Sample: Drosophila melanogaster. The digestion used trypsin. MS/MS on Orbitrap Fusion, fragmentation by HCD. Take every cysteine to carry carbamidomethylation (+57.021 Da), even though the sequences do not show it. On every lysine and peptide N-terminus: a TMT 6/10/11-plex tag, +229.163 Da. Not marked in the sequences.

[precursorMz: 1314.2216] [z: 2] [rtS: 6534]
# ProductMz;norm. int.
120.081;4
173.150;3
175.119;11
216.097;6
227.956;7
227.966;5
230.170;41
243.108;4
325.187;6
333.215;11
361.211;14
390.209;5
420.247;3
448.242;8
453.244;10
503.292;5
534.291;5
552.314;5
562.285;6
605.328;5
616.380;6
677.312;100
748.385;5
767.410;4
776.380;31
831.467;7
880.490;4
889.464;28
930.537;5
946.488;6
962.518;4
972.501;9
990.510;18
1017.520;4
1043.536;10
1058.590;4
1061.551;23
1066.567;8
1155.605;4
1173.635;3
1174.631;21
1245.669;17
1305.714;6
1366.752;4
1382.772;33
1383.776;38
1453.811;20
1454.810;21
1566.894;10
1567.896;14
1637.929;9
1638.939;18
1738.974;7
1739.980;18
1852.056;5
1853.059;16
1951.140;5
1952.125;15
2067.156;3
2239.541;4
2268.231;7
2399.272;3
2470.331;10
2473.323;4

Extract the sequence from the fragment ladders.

Precursor (2+) at m/z 1314.2216: neutral mass 2626.429 Da.

y fragments, read from the C-terminus, starting with one water and one proton (19.018):
y1 175.119: +156.101 = R
y3 390.209: +215.090 = possibly N + T, or Q + S (order not shown)
y4 503.292: +113.083 = L/I
y5 616.380: +113.088 = L/I
y7 831.467: +215.087 = possibly N + T, or Q + S (order not shown)
y8 930.537: +99.070 = V
y9 1058.590: +128.053 = Q
y(n) 1382.772: +324.182 = an open gap
y(n) 1453.811: +71.039 = A
y(n) 1566.894: +113.083 = L/I
y(n) 1637.929: +71.035 = A
y(n) 1738.974: +101.045 = T
y(n) 1852.056: +113.082 = L/I
y(n) 1951.140: +99.084 = V
Step from the final y ion to the whole peptide (MH+): 676.30 = an open gap

b ladder (N-terminus first), start = proton (1.007):
b1 361.211: +360.204 = M with the terminal +229.16
b2 448.242: +87.031 = S
b3 562.285: +114.043 = N
b4 677.312: +115.027 = D
b5 776.380: +99.068 = V
b6 889.464: +113.084 = L/I
b7 990.510: +101.046 = T
b8 1061.551: +71.041 = A
b9 1174.631: +113.080 = L/I
b10 1245.669: +71.038 = A

Sequence with mass gaps: MSNDVLTALA(324.182 Da)QV(215.087 Da)LL(215.090 Da)R. Each L may be isoleucine.

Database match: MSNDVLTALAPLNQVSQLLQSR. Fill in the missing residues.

324.182 Da is PLN, whose residues add up to 324.180.
215.087 Da is SQ, whose residues add up to 215.091.
215.090 Da is QS, whose residues add up to 215.091.
The whole peptide comes to 2626.432 Da, against 2626.429 measured.

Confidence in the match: 99%
Fragment annotation: 175.119 y1 | 390.209 y3 | 503.292 y4 | 616.380 y5 | 831.467 y7 | 930.537 y8 | 1058.590 y9 | 1382.772 y12 | 1453.811 y13 | 1566.894 y14 | 1637.929 y15 | 1738.974 y16 | 1852.056 y17 | 1951.140 y18 | 361.211 b1 | 448.242 b2 | 562.285 b3 | 677.312 b4 | 776.380 b5 | 889.464 b6 | 990.510 b7 | 1061.551 b8 | 1174.631 b9 | 1245.669 b10 | 1155.605 y10-NH3 | 972.501 b7-H2O | 1043.536 b8-H2O | 333.215 a1 | 420.247 a2 | 534.291 a3 | 748.385 a5 | 962.518 a7 | 1305.714 parent-NH3++ | 216.097 internal SQ | 243.108 internal NQ | 325.187 internal PLN | 453.244 internal PLNQ | 552.314 internal PLNQV | 230.170 cleaved tag | 1383.776 y12 iso1 | 1454.810 y13 iso1 | 1567.896 y14 iso1 | 1638.939 y15 iso1